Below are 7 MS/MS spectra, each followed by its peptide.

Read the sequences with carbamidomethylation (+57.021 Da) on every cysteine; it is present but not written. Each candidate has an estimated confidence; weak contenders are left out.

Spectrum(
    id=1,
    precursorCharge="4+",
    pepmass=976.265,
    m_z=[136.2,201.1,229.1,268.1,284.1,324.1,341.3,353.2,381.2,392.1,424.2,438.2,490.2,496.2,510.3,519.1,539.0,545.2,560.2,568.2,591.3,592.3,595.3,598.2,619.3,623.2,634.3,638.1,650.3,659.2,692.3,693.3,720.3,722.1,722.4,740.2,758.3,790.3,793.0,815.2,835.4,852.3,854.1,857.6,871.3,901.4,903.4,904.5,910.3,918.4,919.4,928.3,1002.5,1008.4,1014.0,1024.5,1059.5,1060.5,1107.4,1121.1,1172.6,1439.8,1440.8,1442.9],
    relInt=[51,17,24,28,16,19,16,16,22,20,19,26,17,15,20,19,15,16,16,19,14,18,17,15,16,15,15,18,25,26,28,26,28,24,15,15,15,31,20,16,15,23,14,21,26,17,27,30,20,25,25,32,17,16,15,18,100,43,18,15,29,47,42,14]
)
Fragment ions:
- Imm-Y, 136.2
- a2, 201.1
- b2, 229.1
- b3, 392.1
- y4, 490.2
- y5, 591.3
- y14++, 720.3
- y7, 790.3
- y8, 903.4
- y9, 1002.5
- y10, 1059.5
- y10 iso1, 1060.5
- y11, 1172.6
- y14, 1439.8
- y14 iso1, 1440.8
Proposed peptide: DLYPEPPPPGM[+15.9949]VPSCAEGGVLGILPGIIGVIQATETIK (fairly high, 90%)
Calculated mass: 3901.0257 Da; Backbone bonds with an ion: 10 of 37; Protein: UBA/THIF-type NAD/FAD binding fold (Tery_1108, Q116V2); Protein positions: 181-218; Order not shown by the fragments: D1-L2, P4-L24, P25-I27, Q32-A33, E35-K38

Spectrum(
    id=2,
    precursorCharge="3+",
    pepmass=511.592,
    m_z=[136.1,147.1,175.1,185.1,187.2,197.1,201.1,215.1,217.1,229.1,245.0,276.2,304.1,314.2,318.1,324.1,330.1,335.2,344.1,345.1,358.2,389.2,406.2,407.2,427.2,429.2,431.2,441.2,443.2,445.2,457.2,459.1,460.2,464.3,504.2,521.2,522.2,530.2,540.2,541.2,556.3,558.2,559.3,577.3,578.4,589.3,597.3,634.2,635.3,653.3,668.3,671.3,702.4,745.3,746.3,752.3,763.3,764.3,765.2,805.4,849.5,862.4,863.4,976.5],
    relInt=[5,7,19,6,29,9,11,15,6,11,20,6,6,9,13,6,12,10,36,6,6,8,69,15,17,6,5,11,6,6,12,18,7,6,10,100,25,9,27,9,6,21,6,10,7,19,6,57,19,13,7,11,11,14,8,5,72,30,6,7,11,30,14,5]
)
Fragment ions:
- y1, 175.1
- a2, 187.2
- b2-H2O, 197.1
- b2, 215.1
- y2-NH3 or y5++, 318.1
- b3, 330.1
- y2, 335.2
- y3, 406.2
- y3 iso1, 407.2
- a4, 431.2
- b4-H2O or b8-H2O++, 441.2
- b4, 459.1
- b4 iso1, 460.2
- y4-NH3, 504.2
- y4, 521.2
- y4 iso1, 522.2
- a5, 530.2
- b5-H2O, 540.2
- b5-H2O iso1, 541.2
- b5, 558.2
- b5 iso1, 559.3
- y5, 634.2
- y5 iso1, 635.3
- b6-H2O, 653.3
- b6, 671.3
- y6-H2O, 745.3
- y6-H2O iso1, 746.3
- b7-H2O, 752.3
- y6, 763.3
- y6 iso1, 764.3
- y7, 862.4
- y7 iso1, 863.4
Proposed peptide: TIDEVLVEIDACR (high, 99%)
Calculated mass: 1531.7552 Da; Backbone bonds with an ion: 11 of 12; Protein: Ribulose bisphosphate carboxylase small subunit (cbbS, Q10WH8); Protein positions: 65-77; Order not shown by the fragments: T1-I2

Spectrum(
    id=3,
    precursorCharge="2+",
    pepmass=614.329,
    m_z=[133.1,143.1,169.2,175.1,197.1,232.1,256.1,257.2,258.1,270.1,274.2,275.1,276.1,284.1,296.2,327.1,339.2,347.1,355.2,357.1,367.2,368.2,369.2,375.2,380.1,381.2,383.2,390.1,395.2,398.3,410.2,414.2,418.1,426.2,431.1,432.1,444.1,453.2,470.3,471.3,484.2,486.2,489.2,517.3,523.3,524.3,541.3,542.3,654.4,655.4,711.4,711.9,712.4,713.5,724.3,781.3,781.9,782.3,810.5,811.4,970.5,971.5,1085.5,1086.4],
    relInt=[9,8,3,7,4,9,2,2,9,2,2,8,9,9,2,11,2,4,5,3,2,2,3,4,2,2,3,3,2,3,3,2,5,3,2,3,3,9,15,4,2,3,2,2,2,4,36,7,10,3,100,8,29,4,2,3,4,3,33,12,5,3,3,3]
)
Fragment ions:
- b2, 143.1
- y1, 175.1
- y2-H2O, 256.1
- y2-NH3, 257.2
- b3, 258.1
- y2, 274.2
- y3-H2O, 355.2
- a4, 390.1
- b4, 418.1
- y4-NH3, 453.2
- y4, 470.3
- y4 iso1, 471.3
- a5, 489.2
- b5, 517.3
- y5-H2O, 523.3
- y5-NH3, 524.3
- y5, 541.3
- y5 iso1, 542.3
- y6, 654.4
- y6 iso1, 655.4
- y7, 711.4
- y8, 810.5
- y8 iso1, 811.4
- y9, 970.5
- y9 iso1, 971.5
- y10, 1085.5
- y10 iso1, 1086.4
Proposed peptide: AADCVGIAPVVR (high, 99%)
Calculated mass: 1226.6441 Da; Backbone bonds with an ion: 9 of 11; Protein: HpcH/HpaI aldolase (Tery_2821, Q110S7); Protein positions: 60-71; Order not shown by the fragments: P9-V10

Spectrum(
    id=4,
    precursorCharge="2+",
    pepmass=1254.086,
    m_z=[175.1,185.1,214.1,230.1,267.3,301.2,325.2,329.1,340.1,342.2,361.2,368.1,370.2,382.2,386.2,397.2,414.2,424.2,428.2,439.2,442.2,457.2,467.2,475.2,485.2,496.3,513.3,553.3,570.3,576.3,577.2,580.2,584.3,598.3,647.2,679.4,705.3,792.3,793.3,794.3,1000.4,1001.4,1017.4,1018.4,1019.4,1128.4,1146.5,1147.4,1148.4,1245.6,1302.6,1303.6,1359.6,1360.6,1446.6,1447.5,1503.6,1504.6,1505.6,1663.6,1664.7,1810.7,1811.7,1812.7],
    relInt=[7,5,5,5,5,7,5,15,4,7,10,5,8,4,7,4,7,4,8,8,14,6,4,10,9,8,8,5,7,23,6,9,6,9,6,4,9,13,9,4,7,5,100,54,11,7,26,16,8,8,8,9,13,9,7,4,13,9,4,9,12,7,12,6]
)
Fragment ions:
- y1, 175.1
- a2, 185.1
- y2, 361.2
- b4-NH3, 368.1
- a5, 414.2
- b5-H2O, 424.2
- b5, 442.2
- y3-H2O, 457.2
- y3, 475.2
- a6, 513.3
- a7, 570.3
- y4, 576.3
- y4 iso1, 577.2
- b7-H2O, 580.2
- b7, 598.3
- b8-H2O, 679.4
- y5, 705.3
- y6, 792.3
- y6 iso1, 793.3
- y8-NH3, 1000.4
- y8-NH3 iso1, 1001.4
- y8, 1017.4
- y8 iso1, 1018.4
- y9-H2O, 1128.4
- y9, 1146.5
- y9 iso1, 1147.4
- y10, 1245.6
- y11, 1302.6
- y12, 1359.6
- y12 iso1, 1360.6
- y13, 1446.6
- y13 iso1, 1447.5
- y14, 1503.6
- y14 iso1, 1504.6
- y15, 1663.6
- y16, 1810.7
Proposed peptide: VLDGGVGVFCGSGGVEPQSETNWR (high, 99%)
Calculated mass: 2506.1547 Da; Backbone bonds with an ion: 17 of 23; Protein: Elongation factor G 2 (fusA2, Q10W80); Protein positions: 96-119; Order not shown by the fragments: V1-G5, V6-G7, P17-Q18

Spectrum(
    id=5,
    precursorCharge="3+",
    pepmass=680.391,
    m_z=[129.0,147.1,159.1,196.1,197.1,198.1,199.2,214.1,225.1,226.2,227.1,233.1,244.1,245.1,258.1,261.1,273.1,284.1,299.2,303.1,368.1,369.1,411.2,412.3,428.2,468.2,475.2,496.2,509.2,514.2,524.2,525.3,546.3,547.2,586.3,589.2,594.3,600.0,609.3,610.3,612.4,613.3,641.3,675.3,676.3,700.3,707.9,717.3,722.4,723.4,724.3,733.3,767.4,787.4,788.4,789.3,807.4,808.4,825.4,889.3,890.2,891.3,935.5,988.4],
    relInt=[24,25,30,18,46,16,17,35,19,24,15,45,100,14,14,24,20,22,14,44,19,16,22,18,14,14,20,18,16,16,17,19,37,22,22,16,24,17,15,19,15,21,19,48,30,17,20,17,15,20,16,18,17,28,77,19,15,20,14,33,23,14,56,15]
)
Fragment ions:
- y1, 147.1
- a2, 214.1
- y2-H2O, 226.2
- y2, 244.1
- b3, 299.2
- b4-H2O, 368.1
- y4, 428.2
- b5-H2O, 496.2
- b5, 514.2
- b6-H2O, 609.3
- b6-NH3, 610.3
- b7-H2O, 722.4
- b7-NH3, 723.4
- y7, 767.4
Proposed peptide: QIGSQLLIM[+15.9949]SGKPIEAIPK (fairly high, 90%)
Calculated mass: 2038.1496 Da; Backbone bonds with an ion: 6 of 18; Protein: Deoxyribodipyrimidine photo-lyase (Tery_1113, Q116U8); Protein positions: 68-86; Order not shown by the fragments: Q1-G3, S4-Q5, L6-K12, P13-E15, A16-I17

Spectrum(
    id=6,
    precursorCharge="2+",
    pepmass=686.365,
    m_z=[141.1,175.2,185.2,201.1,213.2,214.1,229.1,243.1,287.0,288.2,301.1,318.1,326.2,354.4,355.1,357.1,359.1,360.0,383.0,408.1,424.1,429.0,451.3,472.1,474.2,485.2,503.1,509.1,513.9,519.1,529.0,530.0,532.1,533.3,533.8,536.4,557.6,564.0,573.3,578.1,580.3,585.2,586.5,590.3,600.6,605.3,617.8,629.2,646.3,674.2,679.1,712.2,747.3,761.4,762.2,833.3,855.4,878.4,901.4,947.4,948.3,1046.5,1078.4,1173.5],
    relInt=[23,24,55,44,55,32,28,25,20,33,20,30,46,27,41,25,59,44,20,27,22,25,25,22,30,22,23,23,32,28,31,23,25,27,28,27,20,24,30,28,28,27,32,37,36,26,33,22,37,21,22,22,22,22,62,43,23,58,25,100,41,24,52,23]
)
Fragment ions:
- y1, 175.2
- a2, 185.2
- b2, 213.2
- y2-NH3, 229.1
- b3, 326.2
- y9++, 474.2
- y11++, 580.3
- y5, 590.3
- y7, 762.2
- y8, 833.3
- y9, 947.4
- y9 iso1, 948.3
- y10, 1046.5
Proposed peptide: VILVNAGDENTAR (high, 99%)
Calculated mass: 1370.7154 Da; Backbone bonds with an ion: 7 of 12; Protein: ComEC/Rec2-related protein (Tery_3864, Q10XX1); Protein positions: 598-610; Order not shown by the fragments: V1-I2, G7-D8, E9-A12

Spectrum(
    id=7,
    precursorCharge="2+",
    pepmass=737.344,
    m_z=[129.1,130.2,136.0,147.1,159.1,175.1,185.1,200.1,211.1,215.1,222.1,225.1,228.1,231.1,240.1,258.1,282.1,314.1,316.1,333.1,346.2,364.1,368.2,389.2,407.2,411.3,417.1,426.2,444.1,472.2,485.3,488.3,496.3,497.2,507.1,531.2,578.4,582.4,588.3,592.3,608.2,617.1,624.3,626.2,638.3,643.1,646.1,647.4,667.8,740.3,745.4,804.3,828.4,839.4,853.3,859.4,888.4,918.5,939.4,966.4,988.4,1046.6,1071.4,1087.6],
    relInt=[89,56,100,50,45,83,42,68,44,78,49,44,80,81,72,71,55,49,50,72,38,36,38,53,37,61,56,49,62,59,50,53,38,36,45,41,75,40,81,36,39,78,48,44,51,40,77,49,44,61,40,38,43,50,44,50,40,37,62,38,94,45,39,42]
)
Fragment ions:
- Imm-Y, 136.0
- y1, 147.1
- Imm-W, 159.1
- b2, 240.1
- y2, 333.1
- y3, 496.3
- y4, 624.3
- y6, 828.4
- y8, 1071.4
Proposed peptide: [-17.0265]-QKYDQFGQYWK (high, 99%)
Calculated mass: 1472.6725 Da; Backbone bonds with an ion: 7 of 10; Protein: Heat shock protein DnaJ-like (Tery_4397, Q10WI9); Protein positions: 67-77; Order not shown by the fragments: Q1-K2, D4-Q5, F6-G7

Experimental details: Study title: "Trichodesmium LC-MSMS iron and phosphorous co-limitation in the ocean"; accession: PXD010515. The material is from Trichodesmium erythraeum IMS101. The sample: strain: IMS101. Digestion of the proteins employed trypsin. Instrument | Orbitrap Fusion. Fragment masses are of low resolution, good to about 0.5 m/z.